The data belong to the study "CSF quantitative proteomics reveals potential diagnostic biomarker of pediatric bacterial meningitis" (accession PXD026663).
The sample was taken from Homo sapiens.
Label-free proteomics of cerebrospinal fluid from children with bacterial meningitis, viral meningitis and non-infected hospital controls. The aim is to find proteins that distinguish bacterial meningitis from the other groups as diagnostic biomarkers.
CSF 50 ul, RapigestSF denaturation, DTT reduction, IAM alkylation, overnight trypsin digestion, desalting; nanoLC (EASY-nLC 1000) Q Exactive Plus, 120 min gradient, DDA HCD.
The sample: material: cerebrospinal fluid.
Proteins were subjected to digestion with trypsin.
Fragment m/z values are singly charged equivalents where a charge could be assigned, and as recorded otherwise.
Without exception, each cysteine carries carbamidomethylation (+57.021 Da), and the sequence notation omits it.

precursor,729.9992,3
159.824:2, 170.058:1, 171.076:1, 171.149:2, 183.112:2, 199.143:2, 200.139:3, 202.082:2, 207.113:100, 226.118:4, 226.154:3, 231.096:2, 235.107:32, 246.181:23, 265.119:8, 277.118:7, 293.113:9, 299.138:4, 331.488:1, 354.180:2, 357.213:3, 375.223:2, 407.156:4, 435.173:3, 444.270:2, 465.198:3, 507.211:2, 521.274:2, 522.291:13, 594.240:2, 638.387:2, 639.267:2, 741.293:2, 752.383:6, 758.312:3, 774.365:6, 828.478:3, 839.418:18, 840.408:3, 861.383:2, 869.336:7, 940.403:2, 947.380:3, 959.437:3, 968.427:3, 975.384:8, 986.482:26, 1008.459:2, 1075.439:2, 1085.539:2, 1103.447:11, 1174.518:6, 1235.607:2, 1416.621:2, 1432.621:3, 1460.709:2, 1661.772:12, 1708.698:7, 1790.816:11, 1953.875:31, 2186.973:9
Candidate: unknown
Measured neutral mass: 2186.976 Da